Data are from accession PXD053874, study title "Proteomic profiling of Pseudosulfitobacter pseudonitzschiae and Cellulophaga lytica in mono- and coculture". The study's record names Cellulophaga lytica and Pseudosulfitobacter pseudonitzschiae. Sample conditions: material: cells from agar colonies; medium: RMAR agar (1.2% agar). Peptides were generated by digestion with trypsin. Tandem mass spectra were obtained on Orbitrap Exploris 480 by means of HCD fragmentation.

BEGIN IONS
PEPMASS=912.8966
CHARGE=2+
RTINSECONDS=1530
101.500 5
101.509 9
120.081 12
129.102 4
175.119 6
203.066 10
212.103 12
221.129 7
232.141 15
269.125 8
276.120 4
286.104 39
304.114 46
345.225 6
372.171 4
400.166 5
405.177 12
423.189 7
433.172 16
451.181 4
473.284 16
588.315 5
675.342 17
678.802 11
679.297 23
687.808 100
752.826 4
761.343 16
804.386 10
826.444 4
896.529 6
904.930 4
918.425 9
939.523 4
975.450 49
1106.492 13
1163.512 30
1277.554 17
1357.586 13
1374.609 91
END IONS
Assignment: SDTFPNGMGNESDQLGR 0.99
Modifications: none
Monoisotopic mass: 1823.7744 Da
Explained intensity: 91%
Organism: Cellulophaga lytica
Precursor neutral mass: 1823.779 Da
Annotation: y13++ 687.808 | y13 1374.609 | y9 975.450 | b3 304.114 | b3-H2O 286.104 | y11 1163.512 | y13-NH3++ 679.297 | y12 1277.554 | y6 675.342 | y14++ 761.343 | y4 473.284 | b4-H2O 433.172 | y2 232.141 | y10 1106.492 | y13-NH3 1357.586 | int. PN 212.103 | immonium F 120.081 | y13-H2O++ 678.802 | y7 804.386 | b2 203.066 | y8 918.425 | int. PNG 269.125 | a4 423.189 | y1 175.119 | y3 345.225 | y5 588.315 | int. PNGM 400.166 | a3 276.120 | y14-NH3++ 752.826 | b4 451.181